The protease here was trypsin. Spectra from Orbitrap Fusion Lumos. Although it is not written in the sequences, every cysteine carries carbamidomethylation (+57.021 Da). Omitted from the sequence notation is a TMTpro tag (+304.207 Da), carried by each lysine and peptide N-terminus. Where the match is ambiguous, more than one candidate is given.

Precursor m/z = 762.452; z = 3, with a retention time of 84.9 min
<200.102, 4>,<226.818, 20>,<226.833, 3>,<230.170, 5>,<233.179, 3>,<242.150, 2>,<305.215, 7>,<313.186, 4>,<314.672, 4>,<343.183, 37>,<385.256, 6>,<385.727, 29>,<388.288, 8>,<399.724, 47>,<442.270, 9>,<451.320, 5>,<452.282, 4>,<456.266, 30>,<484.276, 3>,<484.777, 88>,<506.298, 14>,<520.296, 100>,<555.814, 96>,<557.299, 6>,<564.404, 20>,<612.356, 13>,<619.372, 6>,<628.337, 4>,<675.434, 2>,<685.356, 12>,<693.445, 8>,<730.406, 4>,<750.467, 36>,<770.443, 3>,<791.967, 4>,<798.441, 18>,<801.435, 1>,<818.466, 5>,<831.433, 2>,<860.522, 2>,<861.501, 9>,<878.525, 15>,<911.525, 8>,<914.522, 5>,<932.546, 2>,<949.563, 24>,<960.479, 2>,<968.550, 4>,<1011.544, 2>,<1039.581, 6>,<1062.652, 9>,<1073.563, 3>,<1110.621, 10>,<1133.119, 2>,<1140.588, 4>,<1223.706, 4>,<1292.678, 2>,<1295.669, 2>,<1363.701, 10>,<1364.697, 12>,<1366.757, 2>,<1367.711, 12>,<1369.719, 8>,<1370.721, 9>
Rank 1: HDAGLLGAALLAQGEKL
Certainty: very strong, 99%
Chemical formula: C90[13C]14H175N23[15N]4O29
Monoisotopic mass: 2284.3400 Da
Share of listed intensity explained: 77%
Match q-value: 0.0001
Precursor neutral mass: 2284.334 Da
Order taken from the database: K16-L17
Matched peaks:
ion	m/z
int(AQ)	200.10
int(AGL)	242.15
tag ion	305.22
int(LAQ)	313.19
b3++	314.67
b4++	343.18
b5++	399.72
b1	442.27
b6++	456.27
b7++	484.78
b8++	520.30
b9++	555.81
b2	557.30
y2	564.40
b10++	612.36
int(GEK)	619.37
b3	628.34
y3-H2O	675.43
b4	685.36
y3	693.45
y4	750.47
a5	770.44
b5	798.44
y5-H2O	860.52
y5-NH3	861.50
y5	878.53
b6	911.53
y6	949.56
b7	968.55
b8	1039.58
y7	1062.65
b9	1110.62
b10	1223.71
Looks chimeric with: FIESVMEPLR (2+), giving y3 385.26, y7 831.43, y8 960.48, b6 1011.54, y9 1073.56, b7 1140.59